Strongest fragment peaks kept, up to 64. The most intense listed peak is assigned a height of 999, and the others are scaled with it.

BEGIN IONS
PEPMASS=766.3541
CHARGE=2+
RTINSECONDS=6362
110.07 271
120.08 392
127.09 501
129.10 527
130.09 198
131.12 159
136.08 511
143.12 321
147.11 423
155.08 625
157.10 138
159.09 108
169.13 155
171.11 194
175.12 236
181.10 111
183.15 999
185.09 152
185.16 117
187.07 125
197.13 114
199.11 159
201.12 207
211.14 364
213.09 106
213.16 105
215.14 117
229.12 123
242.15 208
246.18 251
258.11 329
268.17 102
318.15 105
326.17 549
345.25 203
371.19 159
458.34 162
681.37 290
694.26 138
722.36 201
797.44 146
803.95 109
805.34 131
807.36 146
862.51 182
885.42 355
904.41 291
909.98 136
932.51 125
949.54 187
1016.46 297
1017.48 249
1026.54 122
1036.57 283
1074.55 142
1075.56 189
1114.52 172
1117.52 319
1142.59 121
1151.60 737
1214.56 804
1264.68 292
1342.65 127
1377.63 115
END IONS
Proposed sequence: GPYPTMYTYRPW (prob. 99%)
Modifications: none
Calculated monoisotopic mass: 1530.6966 Da
Precursor mass error: -1.9 ppm
Share of listed intensity explained: 25%
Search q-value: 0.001
Species: Mus musculus
Precursor neutral mass: 1530.694 Da
Cleavage: one end was not made by the enzyme
Stretches of unproven order: G1-P2, T8-W12
Annotation:
722.36  y5+
885.42  y6+
1016.46  y7+
1117.52  y8+
1214.56  y9+
1377.63  y10+
155.08  b2+
318.15  b3+
127.09  a2+
136.08  immonium Y
159.09  immonium W

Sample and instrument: Sample origin: Mus musculus. The proteins underwent trypsin digestion. The fragmentation method was HCD, and the measurements were made on Orbitrap Exploris 480.